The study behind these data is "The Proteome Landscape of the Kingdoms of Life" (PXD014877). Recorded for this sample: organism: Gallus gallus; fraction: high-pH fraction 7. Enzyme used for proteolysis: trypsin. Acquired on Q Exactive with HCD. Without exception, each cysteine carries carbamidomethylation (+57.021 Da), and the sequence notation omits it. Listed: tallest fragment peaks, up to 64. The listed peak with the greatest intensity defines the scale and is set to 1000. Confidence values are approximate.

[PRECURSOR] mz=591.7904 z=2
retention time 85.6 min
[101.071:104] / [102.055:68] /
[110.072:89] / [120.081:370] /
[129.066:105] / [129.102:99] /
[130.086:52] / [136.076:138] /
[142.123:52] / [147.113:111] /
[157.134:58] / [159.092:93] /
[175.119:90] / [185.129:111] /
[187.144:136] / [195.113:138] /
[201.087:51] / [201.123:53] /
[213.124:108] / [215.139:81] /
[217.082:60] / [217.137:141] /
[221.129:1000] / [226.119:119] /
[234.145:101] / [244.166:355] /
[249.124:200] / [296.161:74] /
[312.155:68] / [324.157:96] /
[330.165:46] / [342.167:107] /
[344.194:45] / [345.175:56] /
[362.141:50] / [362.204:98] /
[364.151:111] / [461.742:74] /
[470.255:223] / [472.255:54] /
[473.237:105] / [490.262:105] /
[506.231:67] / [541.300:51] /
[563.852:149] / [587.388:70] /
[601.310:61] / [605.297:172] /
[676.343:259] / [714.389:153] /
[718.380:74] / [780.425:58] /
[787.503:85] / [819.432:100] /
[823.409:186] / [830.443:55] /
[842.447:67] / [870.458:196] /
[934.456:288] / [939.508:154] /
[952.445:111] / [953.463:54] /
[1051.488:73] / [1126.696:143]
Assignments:
147.113,y1
244.166,y2
506.231,y4
605.297,y5
718.380,y6
819.432,y7
934.456,y8
249.124,b2
364.151,b3
129.102,y1-H2O
130.086,y1-NH3
342.167,y3-NH3
541.300,y5-CH4SO
870.458,y8-CH4SO
221.129,a2
312.155,internal DTI-H2O
330.165,internal DTI
362.141,internal VM(ox)D
120.081,imm F
Rank 1: TFDTIVM(ox)DPK
Conf.: confident, 99%
Not ruled out: none close
Mods: oxidation on M7
Calculated mass: 1181.5638 Da
Precursor error: +2.0 ppm
Order not shown by the fragments: T1-F2, M7-D8